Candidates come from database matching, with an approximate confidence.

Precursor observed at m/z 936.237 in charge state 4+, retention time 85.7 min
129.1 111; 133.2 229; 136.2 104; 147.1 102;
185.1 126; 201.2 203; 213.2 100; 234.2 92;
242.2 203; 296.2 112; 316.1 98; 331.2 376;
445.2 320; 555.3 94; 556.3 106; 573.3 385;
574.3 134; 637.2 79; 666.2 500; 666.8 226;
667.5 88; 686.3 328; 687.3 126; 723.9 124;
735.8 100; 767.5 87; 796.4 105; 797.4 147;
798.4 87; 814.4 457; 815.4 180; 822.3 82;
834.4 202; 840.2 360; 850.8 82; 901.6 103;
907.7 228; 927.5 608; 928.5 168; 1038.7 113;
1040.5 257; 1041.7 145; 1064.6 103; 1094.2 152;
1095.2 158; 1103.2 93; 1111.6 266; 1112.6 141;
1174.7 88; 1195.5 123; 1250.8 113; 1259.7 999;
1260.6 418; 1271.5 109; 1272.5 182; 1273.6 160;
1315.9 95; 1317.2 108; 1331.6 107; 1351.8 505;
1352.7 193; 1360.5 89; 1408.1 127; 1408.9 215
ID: ISIQLNDGREFDAKLIGSDDQSDIALLQIQNPSK (99%)
Modifications: none; Monoisotopic mass: 3740.9221 Da; Intensity explained: 61%; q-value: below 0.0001; Order not fixed by the main ion series: I1-S2, I3-F11, D12-I16, G17-D23
Assignments: 147.1 (y1); 234.2 (y2); 331.2 (y3); 445.2 (y4); 573.3 (y5); 686.3 (y6); 814.4 (y7); 927.5 (y8); 1040.5 (y9); 1111.6 (y10); 201.2 (b2); 637.2 (b11^2); 907.7 (b16^2); 1259.7 (b23^2); 840.2 (b23^3); 1351.8 (b25^2); 901.6 (b25^3); 1408.1 (b26^2); 129.1 (y1-H2O); 796.4 (y7-H2O); 797.4 (y7-NH3); 296.2 (b3-H2O); 1250.8 (b23-H2O^2); 555.3 (b5 or y5-H2O); 556.3 (y5-NH3 or y10^2); 574.3 (y5 iso1); 687.3 (y6 iso1); 798.4 (y7-NH3 iso1); 815.4 (y7 iso1); 928.5 (y8 iso1); 1041.7 (y9 iso1); 1112.6 (y10 iso1)

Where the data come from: Proteins were subjected to digestion with trypsin. Instrument used: Orbitrap Fusion. Fragmentation used: HCD. Expect fragment mass errors of up to 0.5 m/z.